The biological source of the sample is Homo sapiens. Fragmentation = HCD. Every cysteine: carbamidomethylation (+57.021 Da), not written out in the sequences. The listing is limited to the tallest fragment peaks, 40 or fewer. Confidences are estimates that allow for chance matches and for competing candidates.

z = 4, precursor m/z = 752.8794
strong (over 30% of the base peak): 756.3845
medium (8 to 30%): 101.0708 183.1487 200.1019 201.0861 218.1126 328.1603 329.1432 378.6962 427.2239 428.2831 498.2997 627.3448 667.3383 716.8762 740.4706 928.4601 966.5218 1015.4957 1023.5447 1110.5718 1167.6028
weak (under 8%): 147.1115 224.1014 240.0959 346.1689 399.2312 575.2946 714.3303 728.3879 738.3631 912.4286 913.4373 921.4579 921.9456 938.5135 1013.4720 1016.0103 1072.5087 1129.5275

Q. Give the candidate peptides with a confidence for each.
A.
1. RLEVEEPLGSGPSVLGTGTGGSGGFHLAQQA	almost certain

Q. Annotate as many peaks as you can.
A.
b(6) 756.3845
b(8) 966.5218
y(2)-H2O 200.1019
b(5) 627.3448
y(2)-NH3 201.0861
b(7)^2 427.2239
b(10) 1110.5718
y(2) 218.1126
b(9) 1023.5447
b(11) 1167.6028
b(13)-H2O^2 667.3383
b(4) 498.2997
y(9) 928.4601
b(6)^2 378.6962
b(14)-H2O^2 716.8762
y(3)-H2O 328.1603
imm(Q) 101.0708
y(10) 1015.4957
y(3)-NH3 329.1432
y(20)^2 921.4579
a(6) 728.3879
b(3) 399.2312
y(12) 1129.5275
b(11)-H2O^2 575.2946
y(11) 1072.5087
y(3) 346.1689
y(16)-H2O^2 714.3303
y(23)-NH3^2 1013.4720